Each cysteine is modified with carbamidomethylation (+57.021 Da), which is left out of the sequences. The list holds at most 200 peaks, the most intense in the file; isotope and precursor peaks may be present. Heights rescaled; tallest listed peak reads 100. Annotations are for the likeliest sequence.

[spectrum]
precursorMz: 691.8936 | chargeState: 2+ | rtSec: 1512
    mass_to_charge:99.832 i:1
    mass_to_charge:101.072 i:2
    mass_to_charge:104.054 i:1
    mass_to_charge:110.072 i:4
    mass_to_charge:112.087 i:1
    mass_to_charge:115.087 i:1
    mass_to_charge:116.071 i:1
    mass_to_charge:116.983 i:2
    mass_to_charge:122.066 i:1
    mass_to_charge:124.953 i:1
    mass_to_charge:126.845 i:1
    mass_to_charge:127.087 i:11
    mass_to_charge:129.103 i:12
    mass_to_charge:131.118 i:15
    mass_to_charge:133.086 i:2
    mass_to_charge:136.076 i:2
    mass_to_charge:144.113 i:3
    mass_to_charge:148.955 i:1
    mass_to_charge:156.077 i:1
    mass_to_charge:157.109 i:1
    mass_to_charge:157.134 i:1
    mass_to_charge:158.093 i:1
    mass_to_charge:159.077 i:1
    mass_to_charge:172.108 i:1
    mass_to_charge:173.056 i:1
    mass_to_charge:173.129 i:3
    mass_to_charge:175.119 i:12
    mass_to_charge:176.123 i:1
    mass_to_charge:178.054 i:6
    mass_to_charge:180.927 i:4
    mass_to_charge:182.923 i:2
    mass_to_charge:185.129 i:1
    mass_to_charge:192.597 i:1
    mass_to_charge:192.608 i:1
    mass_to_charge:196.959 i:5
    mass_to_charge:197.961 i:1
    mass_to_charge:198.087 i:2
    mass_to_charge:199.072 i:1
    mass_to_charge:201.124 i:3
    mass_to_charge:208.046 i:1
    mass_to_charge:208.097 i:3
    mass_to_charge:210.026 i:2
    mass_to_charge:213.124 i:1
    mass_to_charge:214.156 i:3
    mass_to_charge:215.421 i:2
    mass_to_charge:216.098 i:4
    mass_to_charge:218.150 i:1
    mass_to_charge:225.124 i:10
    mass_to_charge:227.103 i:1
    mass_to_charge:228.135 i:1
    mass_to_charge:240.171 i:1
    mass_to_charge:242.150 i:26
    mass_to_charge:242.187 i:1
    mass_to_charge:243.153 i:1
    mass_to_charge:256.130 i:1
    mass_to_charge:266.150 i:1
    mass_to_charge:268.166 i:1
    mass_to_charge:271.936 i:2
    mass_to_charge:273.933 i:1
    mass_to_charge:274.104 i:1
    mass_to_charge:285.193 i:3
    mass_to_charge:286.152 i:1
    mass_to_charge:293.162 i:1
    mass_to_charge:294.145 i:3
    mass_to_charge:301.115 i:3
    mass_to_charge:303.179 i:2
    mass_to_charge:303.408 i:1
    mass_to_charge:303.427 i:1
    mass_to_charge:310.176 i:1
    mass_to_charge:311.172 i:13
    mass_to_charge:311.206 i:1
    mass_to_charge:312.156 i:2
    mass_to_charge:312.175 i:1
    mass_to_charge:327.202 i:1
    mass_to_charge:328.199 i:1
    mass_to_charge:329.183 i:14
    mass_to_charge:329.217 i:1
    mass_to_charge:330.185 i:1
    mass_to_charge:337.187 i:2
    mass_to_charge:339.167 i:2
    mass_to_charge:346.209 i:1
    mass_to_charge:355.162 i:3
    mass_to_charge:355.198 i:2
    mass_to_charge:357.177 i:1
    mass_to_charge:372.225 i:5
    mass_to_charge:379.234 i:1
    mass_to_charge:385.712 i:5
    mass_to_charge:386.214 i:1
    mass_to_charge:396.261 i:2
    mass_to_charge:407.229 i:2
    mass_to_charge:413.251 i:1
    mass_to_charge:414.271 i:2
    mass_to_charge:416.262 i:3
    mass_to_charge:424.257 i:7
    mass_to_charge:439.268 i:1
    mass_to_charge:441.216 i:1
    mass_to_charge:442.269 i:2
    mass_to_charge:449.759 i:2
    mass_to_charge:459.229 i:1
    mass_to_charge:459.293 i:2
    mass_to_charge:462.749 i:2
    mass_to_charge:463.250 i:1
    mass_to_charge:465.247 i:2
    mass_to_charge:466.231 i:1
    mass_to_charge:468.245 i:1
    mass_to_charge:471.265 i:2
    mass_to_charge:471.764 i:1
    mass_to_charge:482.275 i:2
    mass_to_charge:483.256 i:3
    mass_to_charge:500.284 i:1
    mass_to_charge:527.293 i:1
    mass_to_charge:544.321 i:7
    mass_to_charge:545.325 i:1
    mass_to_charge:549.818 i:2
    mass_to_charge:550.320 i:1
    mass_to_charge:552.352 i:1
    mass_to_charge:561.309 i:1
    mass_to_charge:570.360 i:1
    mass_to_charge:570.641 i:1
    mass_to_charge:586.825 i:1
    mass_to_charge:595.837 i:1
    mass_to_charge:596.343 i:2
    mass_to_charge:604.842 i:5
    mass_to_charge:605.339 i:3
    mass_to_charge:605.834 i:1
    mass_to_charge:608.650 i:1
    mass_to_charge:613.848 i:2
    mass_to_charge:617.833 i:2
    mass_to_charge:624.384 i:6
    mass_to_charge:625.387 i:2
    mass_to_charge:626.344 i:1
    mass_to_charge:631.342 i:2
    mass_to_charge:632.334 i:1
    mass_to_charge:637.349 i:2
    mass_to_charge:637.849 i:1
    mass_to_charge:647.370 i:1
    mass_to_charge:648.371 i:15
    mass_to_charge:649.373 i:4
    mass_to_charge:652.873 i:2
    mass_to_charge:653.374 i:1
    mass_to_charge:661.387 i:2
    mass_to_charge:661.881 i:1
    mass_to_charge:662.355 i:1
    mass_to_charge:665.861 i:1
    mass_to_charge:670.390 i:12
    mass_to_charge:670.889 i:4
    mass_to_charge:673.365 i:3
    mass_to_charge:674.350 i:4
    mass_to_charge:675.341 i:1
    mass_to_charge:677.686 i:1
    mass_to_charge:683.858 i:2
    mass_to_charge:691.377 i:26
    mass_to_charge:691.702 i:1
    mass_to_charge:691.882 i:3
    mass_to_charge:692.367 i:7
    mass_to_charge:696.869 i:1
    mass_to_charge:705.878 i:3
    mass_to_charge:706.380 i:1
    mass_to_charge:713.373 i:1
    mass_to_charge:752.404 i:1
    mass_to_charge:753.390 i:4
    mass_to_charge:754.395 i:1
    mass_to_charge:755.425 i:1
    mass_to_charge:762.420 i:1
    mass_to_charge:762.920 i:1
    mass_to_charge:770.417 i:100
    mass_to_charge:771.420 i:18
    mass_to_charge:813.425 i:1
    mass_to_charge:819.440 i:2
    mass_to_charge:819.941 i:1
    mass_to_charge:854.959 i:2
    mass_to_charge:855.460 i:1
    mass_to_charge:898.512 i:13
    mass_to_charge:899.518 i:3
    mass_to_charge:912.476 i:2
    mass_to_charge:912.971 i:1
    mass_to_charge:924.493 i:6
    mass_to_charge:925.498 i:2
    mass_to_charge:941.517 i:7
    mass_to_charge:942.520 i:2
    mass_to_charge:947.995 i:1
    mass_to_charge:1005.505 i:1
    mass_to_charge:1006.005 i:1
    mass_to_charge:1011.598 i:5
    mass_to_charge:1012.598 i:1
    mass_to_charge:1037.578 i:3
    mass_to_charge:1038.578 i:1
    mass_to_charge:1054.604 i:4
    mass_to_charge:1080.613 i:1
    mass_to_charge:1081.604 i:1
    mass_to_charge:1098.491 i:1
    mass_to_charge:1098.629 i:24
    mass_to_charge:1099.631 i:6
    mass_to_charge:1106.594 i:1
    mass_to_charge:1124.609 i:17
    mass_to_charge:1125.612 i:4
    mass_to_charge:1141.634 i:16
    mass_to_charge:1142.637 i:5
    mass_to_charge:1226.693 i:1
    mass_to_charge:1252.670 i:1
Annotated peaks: 175.119 is y1 +R | 303.179 is y2 +Q | 416.262 is y3 +I | 544.321 is y4 +Q | 673.365 is y5 +E | 337.187 is y5(2+) | 770.417 is y6 +P | 385.712 is y6(2+) | 941.517 is y7 +K[Carbamyl] | 471.265 is y7(2+) | 1054.604 is y8 +L | 1141.634 is y9 +S | 242.150 is b2 +IQ | 329.183 is b3 +S | 442.269 is b4 +L | 1080.613 is b9 | 604.842 is b10(2+) +Q | 157.109 is y1-H2O | 158.093 is y1-NH3 | 286.152 is y2-NH3 | 527.293 is y4-NH3 | 752.404 is y6-H2O | 753.390 is y6-NH3 | 924.493 is y7-NH3 | 462.749 is y7-NH3(2+) | 1037.578 is y8-NH3 | 1124.609 is y9-NH3 | 1252.670 is y10-NH3 | 626.344 is y10-H2O(2+) | 225.124 is b2-NH3 | 311.172 is b3-H2O | 312.156 is b3-NH3 | 424.257 is b4-H2O | 596.343 is b5-NH3 | 595.837 is b10-H2O(2+) | 214.156 is a2 | 414.271 is a4 | 173.129 is int SL-CO | 198.087 is int QS-H2O | 201.124 is int SL | 216.098 is int QS | 227.103 is int PE | 285.193 is int LK[Carbamyl] | 355.162 is int PEQ | 372.225 is int SLK[Carbamyl] | 468.245 is int PEQI | 500.284 is int QSLK[Carbamyl] | 101.072 is imm Q | 112.087 is imm R-NH3 | 176.123 is y1+i | 243.153 is b2+i | 312.175 is b3-H2O+i | 330.185 is b3+i | 386.214 is y6(2+)+i | 463.250 is y7-NH3(2+)+i | 471.764 is y7(2+)+i | 545.325 is y4+i | 605.339 is b10(2+)+i | 754.395 is y6-NH3+i | 771.420 is y6+i | 925.498 is y7-NH3+i | 942.520 is y7+i | 1038.578 is y8-NH3+i | 1125.612 is y9-NH3+i | 1142.637 is y9+i
Sequence: IQSLK[Carbamyl]PEQIQR
Reliability: probable
Mods: carbamylation on K5
Share of listed intensity explained: 52%
Cleavages seen: 9 of 10
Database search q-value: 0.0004
Protein: Nitrite oxidoreductase, alpha subunit (nxrA, A0A0S4KRS1)
Position in protein: 418-428
Species: Candidatus Nitrospira
Neutral mass: 1381.773 Da

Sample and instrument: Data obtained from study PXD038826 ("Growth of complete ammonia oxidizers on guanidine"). This one is from Candidatus Nitrospira inopinata. Proteomics of the comammox bacterium Nitrospira inopinata grown on guanidine or ammonium as sole substrate. The design compares protein expression between the two substrate treatments, with replicate cultures. The digest was prepared with trypsin. Instrument = Q Exactive HF; fragmentation = HCD.